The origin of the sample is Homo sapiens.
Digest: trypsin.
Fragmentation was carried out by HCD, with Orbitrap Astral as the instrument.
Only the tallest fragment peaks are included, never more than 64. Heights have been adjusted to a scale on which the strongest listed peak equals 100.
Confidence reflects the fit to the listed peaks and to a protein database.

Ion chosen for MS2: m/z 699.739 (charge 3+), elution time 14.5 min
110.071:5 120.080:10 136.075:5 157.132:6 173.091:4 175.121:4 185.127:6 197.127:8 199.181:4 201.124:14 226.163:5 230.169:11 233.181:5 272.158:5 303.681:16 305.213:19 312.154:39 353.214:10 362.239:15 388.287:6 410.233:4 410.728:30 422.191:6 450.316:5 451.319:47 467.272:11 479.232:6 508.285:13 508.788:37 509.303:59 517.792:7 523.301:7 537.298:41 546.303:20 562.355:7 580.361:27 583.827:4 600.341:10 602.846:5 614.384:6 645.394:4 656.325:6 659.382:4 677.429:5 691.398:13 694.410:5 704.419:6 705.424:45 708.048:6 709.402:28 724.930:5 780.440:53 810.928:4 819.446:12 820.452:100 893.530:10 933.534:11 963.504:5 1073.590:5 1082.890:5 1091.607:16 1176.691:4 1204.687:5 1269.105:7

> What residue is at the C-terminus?
The residue is lysine (K).

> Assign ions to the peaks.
{"imm(F)": 120.080, "internal-IA-CO": 157.132, "internal-IA": 185.127, "internal-PV": 197.127, "y1 2+": 226.163, "internal-LTG": 272.158, "tag ion": 305.213, "internal-PVD": 312.154, "b1": 362.239, "y1": 451.319, "b2": 509.303, "y2-H2O": 562.355, "y2": 580.361, "a4": 677.429, "y3-H2O": 691.398, "b4": 705.424, "y3": 709.402, "y4": 780.440, "b5": 820.452, "y5": 893.530, "b6": 933.534, "b8-H2O": 1073.590, "b8": 1091.607, "a9": 1176.691, "b9": 1204.687}

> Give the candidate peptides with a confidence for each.
[+304.2071]-GFPVDLTGLIAEEK[+304.2071] - 0.99